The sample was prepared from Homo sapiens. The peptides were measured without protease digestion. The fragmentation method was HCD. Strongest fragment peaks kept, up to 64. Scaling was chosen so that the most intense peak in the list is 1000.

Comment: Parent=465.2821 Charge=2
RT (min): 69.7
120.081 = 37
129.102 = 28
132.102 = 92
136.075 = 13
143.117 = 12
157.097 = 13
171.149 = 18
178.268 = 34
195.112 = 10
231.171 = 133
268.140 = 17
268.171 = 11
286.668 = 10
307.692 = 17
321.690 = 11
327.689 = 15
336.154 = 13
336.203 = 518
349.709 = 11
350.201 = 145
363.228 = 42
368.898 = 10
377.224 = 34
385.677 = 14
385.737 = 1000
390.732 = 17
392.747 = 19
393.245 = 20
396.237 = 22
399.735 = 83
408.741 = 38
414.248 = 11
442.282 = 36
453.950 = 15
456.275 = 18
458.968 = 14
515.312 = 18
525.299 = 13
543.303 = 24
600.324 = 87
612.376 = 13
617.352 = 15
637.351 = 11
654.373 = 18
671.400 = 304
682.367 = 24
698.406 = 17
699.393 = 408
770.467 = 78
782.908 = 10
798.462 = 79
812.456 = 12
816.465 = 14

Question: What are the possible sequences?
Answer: [Gln->pyro-Glu]-QRKFGVVL (confidence 99%)

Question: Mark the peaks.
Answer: immonium F 120.081; y1 132.102; y2 231.171; b2 268.140; b6(2+) 350.201; b7-H2O(2+) 390.732; b3 396.237; b7(2+) 399.735; precursor-H2O(2+) 456.275; a4 515.312; b4-H2O 525.299; b4 543.303; b5 600.324; a6 671.400; b6-NH3 682.367; b6 699.393; a7 770.467; b7 798.462

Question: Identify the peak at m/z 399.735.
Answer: The signal at m/z 399.735 is annotated b7(2+): the first 7 residues (QRKFGVV), charge 2+.

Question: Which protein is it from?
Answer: Coatomer subunit epsilon (COPE, O14579), residues 63 to 70.

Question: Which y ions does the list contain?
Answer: y1 and y2.

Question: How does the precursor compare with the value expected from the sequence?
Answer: The calculated value is m/z 465.2820, and the resulting error is +0.2 ppm.